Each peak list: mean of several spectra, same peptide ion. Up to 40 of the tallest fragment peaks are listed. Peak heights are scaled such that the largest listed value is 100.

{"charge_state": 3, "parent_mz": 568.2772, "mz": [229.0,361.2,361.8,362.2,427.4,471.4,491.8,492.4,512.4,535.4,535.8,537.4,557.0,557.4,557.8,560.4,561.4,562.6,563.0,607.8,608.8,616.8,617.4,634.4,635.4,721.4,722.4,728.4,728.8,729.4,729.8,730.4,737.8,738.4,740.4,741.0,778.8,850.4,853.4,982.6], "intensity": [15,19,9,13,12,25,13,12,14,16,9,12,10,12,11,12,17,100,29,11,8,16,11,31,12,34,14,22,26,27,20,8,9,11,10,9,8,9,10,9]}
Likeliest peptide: VELEGPDIESPEGGFK
Confidence: 0.90
Mods: none
Molecular formula: C75H115N17O28
Monoisotopic mass: 1701.8097 Da
Explained intensity: 54%
Cleavages seen: 8 of 15
Stretches of unproven order: V1-E2, L3-E4, G5-D7, E12-F15
Labelled peaks: 537.4: y5 | 634.4: y6 +P | 721.4: y7 +S | 361.2: y7 2+ | 850.4: y8 +E | 616.8: y12 2+ | 737.8: y14 2+ +LE | 229.0: b2 +VE | 471.4: b4 +LE | 740.4: b7 +GPD | 853.4: b8 +I | 427.4: b8 2+ | 982.6: b9 +E | 491.8: b9 2+ | 535.4: b10 2+ +S | 778.8: b15 2+ | 562.6: prec-H2O 3+ | 635.4: y6 iso1

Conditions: Sample from Danio rerio. The data were collected using CID fragmentation. Expect fragment mass errors of up to 0.5 m/z.